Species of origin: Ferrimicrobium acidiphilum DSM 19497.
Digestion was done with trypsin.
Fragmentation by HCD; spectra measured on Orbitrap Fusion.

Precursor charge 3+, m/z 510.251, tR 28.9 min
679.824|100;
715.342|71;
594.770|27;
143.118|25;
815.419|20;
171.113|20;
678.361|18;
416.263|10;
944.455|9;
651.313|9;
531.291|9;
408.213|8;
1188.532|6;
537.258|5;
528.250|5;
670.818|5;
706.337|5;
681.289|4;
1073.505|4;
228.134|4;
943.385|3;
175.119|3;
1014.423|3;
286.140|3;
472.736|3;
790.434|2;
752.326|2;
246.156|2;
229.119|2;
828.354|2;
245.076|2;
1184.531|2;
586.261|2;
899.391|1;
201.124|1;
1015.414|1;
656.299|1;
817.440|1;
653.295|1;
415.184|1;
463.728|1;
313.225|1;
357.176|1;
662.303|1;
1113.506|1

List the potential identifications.
VAGLDQ(deam)EHFDGIAR
Estimated probability: 0.99

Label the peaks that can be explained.
a2 at 143.118, b2 at 171.113, y1 at 175.119, LD-CO internal at 201.124, b3 at 228.134, LD internal at 229.119, DQ(deam) internal at 245.076, y2 at 246.156, GLD internal at 286.140, AGLD internal at 357.176, y7++ at 408.213, GLDQ(deam) internal at 415.184, y4 at 416.263, y8-H2O++ at 463.728, y8++ at 472.736, y9-H2O++ at 528.250, y5 at 531.291, y9++ at 537.258, y10-NH3++ at 586.261, y10++ at 594.770, y11++ at 651.313, y12-H2O++ at 670.818, y6 at 678.361, y12++ at 679.824, y13-H2O++ at 706.337, y13++ at 715.342, y7 at 815.419, y8 at 944.455, y9 at 1073.505, y10 at 1188.532

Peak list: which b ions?
b2 and b3.